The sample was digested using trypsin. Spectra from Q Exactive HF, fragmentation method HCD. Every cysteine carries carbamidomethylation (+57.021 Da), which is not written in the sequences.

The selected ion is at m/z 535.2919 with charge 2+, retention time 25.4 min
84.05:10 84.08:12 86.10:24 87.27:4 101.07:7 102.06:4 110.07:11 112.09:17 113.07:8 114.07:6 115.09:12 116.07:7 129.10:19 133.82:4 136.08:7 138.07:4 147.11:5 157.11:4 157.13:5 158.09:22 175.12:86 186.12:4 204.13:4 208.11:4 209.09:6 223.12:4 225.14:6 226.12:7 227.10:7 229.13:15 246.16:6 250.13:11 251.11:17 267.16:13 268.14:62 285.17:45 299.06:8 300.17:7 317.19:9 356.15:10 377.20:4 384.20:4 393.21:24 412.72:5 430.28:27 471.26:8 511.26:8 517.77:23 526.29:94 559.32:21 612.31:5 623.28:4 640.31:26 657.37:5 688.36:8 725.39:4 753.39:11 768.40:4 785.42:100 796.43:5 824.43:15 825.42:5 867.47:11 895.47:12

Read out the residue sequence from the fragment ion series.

The precursor sits at m/z 535.2919 with charge 2+, so the neutral mass is 1068.569 Da.

y ladder from the C-terminus, baseline water + proton = 19.018:
y1 175.12: +156.10 = R
y2 246.16: +71.04 = A
y3 317.19: +71.03 = A
y4 430.28: +113.09 = L/I
y5 559.32: +129.04 = E
y6 688.36: +129.04 = E
y7 785.42: +97.06 = P
Last y -> MH+ (whole peptide): 284.16 = a mass that would fit Q + R

Reading from the N-terminal end, the b series starts at a proton (1.007):
b2 285.17: +284.16 = a mass that would fit Q + R
b4 511.26: +226.09 = a mass that would fit E + P
b5 640.31: +129.05 = E
b6 753.39: +113.08 = L/I
b7 824.43: +71.04 = A
b8 895.47: +71.04 = A
Final b -> MH+ less water: 156.10 = R

From these steps alone: [284.16]PEELAAR. Read L as L or I.

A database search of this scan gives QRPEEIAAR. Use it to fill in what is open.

284.16 Da is QR, whose residues add up to 284.160.
The peptide's calculated mass is 1068.568 Da.

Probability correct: 0.99
Fragment assignments:
- y1, 175.12
- y2, 246.16
- y3, 317.19
- y4, 430.28
- y5, 559.32
- y6, 688.36
- y7, 785.42
- y7^2, 393.21
- y8^2, 471.26
- b2, 285.17
- b4, 511.26
- b5, 640.31
- b6, 753.39
- b6^2, 377.20
- b7, 824.43
- b7^2, 412.72
- b8, 895.47
- y1-H2O, 157.11
- y1-NH3, 158.09
- y2-NH3, 229.13
- y3-NH3, 300.17
- y7-H2O^2, 384.20
- b2-H2O, 267.16
- b2-NH3, 268.14
- b5-NH3, 623.28
- a1, 101.07
- a5, 612.31
- a6, 725.39
- a7, 796.43
- a8, 867.47
- prec-H2O^2, 526.29
- int(PE-H2O), 209.09
- int(PE), 227.10
- int(PEE), 356.15
- imm. E-H2O, 84.05
- imm. L/I, 86.10
- imm. E, 102.06
- imm. R-NH3, 112.09